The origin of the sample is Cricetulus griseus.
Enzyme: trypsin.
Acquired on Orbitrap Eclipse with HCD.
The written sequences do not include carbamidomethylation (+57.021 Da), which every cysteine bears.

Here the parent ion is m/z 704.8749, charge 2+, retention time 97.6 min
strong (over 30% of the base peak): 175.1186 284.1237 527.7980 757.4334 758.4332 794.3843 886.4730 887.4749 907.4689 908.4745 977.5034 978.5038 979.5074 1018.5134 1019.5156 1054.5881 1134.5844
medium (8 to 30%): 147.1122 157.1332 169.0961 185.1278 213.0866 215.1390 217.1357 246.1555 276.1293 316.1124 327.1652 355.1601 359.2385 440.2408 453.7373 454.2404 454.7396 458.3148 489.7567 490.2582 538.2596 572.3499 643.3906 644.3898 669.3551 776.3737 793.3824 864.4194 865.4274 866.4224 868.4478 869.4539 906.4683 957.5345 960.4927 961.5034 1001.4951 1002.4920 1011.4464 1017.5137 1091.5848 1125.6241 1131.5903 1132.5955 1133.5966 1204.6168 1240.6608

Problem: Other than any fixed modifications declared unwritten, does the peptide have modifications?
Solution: No, none.

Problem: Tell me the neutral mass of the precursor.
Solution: Mass (neutral) 1407.735 Da, computed as (m/z − 1.00728) × 2.

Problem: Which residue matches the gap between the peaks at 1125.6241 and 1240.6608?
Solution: That is a gap of 115.0367, so it matches aspartate (D) (residue mass 115.0269).

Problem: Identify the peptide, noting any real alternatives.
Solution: {"APDAPPWTELAIK": 0.99}

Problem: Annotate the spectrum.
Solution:
- y1, 147.1122
- b2, 169.0961
- b3, 284.1237
- a4, 327.1652
- b4, 355.1601
- y9++, 527.7980
- y12++, 669.3551
- y8, 957.5345
- y9, 1054.5881
- y10, 1125.6241
- y11, 1240.6608